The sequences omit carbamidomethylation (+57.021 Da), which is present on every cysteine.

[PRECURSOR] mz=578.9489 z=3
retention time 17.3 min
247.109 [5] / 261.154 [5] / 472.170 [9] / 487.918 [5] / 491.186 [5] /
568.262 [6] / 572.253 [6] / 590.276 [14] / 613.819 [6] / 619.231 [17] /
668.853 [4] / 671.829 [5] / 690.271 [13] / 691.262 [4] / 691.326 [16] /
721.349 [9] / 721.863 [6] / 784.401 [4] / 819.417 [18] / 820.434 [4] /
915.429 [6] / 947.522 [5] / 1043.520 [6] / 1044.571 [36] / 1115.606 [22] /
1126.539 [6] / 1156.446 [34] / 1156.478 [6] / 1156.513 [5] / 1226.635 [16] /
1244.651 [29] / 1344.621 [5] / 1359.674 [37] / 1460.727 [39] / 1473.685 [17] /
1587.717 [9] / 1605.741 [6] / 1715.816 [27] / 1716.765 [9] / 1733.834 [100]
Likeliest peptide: [Gln->pyro-Glu]-QYTDEAPKKTAEENK
Certainty: almost certain
Modified residues: cyclisation to pyroglutamate on the N-terminus
Precursor mass error: +8.1 ppm
Matched intensity: 46%
Cleavages seen: 10 of 14
Protein match: OmpH family outer membrane protein (D1631_04805, A0A3M7LE65)
Position in protein: 71-85
Precursor neutral mass: 1733.825 Da
Residues whose order the peaks leave open: Q1-Y2, A11-E13, N14-K15
Labelled peaks: 1460.73 [y13] | 1359.67 [y12] | 1044.57 [y9] | 1244.65 [y11] | 1115.61 [y10] | 819.42 [y7] | 691.33 [y6] | 1226.64 [y11-H2O] | 590.28 [y5] | 721.86 [y13-H2O 2+] | 613.82 [y11-H2O 2+] | 247.11 [a2] | 261.15 [y2] | 491.19 [b4] | 671.83 [y12-NH3 2+] | 947.52 [y8] | 691.26 [b6]

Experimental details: Taxonomy: Chryseobacterium nematophagum. Experimental condition: material: culture supernatant (secreted proteins); genotype: wild type; time: overnight culture; extract: TCA precipitation. Proteins were subjected to digestion with trypsin. Acquired on timsTOF HT.